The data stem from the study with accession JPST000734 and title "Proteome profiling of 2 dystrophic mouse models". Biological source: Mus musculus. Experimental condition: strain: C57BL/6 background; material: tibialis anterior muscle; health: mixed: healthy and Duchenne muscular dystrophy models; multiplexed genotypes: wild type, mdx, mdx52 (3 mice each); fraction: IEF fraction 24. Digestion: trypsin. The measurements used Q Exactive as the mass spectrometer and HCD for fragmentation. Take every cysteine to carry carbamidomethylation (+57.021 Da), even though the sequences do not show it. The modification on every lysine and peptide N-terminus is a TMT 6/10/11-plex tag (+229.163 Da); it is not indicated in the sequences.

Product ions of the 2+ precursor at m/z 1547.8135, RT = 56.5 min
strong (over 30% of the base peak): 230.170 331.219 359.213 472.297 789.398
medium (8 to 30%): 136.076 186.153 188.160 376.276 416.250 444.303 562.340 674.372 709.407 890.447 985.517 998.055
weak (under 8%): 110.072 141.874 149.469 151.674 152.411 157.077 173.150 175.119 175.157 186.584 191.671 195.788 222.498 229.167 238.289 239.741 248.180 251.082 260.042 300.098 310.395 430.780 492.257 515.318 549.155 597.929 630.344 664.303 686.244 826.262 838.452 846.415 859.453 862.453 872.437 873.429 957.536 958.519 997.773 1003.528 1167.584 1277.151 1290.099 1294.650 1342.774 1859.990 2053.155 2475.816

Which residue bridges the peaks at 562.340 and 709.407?
The gap comes to 147.067. The residue that fits is phenylalanine (F), residue mass 147.068.

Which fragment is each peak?
imm(Y) 136.076
tag ion 230.170
a1 331.219
b1 359.213
y1 376.276
a2 444.303
b2 472.297
y3 562.340
b3 674.372
y4 709.407
b4 789.398
y5 838.452
a5 862.453
b5-H2O 872.437
b5 890.447
y6 985.517
b6 1003.528
b8 1294.650
y7 1342.774

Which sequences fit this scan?
ELW(ox)DTLYQLETDKFEFGEK - 0.90

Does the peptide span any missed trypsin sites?
1 skipped, after K13.